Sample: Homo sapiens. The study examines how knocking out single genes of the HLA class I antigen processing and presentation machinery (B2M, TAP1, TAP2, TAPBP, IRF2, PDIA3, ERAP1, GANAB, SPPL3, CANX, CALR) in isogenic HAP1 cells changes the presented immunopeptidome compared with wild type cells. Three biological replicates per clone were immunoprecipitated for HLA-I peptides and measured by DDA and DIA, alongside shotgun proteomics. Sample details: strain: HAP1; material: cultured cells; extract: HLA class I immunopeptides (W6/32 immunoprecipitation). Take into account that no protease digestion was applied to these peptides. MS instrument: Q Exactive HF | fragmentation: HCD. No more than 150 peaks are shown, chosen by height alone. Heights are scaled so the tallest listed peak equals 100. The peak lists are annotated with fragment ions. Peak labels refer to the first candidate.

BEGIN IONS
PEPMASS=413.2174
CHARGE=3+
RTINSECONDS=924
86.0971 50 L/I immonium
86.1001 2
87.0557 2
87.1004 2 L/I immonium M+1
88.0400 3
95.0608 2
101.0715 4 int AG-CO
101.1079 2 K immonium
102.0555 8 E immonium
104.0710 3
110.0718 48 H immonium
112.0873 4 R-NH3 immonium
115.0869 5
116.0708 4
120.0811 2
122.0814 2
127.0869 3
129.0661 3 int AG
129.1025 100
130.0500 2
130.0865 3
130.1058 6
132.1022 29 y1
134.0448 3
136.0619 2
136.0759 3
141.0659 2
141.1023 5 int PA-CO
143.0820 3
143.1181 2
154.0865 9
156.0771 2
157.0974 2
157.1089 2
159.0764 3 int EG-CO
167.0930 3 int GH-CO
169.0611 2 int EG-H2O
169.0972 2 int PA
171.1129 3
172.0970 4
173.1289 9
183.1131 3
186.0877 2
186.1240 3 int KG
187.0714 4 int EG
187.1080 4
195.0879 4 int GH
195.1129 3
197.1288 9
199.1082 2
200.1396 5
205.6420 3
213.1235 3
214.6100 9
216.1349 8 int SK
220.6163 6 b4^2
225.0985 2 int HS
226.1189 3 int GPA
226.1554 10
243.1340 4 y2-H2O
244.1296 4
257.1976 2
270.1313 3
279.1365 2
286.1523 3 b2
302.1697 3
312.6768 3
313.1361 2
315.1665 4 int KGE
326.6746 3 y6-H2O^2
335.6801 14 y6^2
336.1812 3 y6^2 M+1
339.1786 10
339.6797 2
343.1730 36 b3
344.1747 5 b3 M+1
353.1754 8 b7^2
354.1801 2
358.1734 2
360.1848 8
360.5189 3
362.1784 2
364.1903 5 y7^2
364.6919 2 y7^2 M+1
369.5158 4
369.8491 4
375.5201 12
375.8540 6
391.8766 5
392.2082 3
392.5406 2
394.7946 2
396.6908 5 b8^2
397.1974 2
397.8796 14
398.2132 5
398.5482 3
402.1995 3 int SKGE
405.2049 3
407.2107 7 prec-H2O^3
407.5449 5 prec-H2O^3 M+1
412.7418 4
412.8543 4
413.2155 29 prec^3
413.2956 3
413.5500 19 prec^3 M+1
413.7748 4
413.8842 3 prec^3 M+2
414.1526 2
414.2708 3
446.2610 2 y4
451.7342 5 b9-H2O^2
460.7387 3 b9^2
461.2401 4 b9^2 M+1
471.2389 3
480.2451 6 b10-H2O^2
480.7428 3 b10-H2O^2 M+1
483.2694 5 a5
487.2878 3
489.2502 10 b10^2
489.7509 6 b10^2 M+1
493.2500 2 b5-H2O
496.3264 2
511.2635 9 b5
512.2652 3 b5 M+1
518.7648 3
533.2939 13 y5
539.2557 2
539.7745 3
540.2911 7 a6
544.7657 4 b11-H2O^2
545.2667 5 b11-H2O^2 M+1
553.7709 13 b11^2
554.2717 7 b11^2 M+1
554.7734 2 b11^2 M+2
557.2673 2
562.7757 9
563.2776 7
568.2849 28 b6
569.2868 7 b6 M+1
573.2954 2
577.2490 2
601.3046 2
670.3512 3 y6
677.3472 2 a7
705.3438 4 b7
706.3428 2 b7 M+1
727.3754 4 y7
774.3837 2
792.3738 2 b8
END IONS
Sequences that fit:
- REGPAGHSKGEL | 99%
Mods: none; Molecular formula: C51H84N18O18; Error: +7.5 ppm; Protein: DNA polymerase delta subunit 4 (POLD4, Q9HCU8); Organism: Homo sapiens; Measured neutral mass: 1236.630 Da